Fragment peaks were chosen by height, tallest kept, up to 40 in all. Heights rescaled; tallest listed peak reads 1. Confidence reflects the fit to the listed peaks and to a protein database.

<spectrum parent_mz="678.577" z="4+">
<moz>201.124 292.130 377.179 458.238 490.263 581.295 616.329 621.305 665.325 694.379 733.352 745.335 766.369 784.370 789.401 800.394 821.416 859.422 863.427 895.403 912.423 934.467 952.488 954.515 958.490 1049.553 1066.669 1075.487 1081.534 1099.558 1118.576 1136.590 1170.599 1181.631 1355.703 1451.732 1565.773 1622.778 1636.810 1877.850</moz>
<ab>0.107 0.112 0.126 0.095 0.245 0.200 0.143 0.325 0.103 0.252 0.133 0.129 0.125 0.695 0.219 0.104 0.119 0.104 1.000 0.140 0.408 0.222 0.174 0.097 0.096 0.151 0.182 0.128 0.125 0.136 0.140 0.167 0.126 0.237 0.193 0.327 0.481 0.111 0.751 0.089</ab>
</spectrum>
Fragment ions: y(3) 377.179, y(4) 490.263, y(5) 621.305, y(6) 784.370, y(7) 912.423, y(8) 1075.487, b(4) 458.238, b(7) 789.401, b(9) 1049.553, b(10) 1136.590, b(13) 1451.732, b(14) 1565.773, b(15) 1636.810, y(7)-NH3 895.403, b(10)-H2O 1118.576, b(11)-H2O++ 616.329, internal-SI 201.124, internal-YQ 292.130
What it could be:
#1 RTEAPPHIFSISDNAYQYMLSDR 99%
PTMs: none | Bond coverage: 12 of 22 | Precursor neutral mass: 2710.279 Da | Stretches of unproven order: R1-A4, P5-H7, I8-F9, I11-D13, S21-R23

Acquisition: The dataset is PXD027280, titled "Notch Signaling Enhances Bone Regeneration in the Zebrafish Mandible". Species sampled: Danio rerio. Homogenized mandible tissue protein (200 µg) digested by FASP with LysC and trypsin, C18 desalted; nanoUPLC 180 min reversed-phase gradient on Q Exactive HF, positive ESI, Top15 data-dependent HCD. Experimental condition: material: regenerating mandible tissue. Enzyme: trypsin. These spectra were measured on Q Exactive HF. Where isotope peaks gave a fragment's charge, it was converted to its singly charged m/z.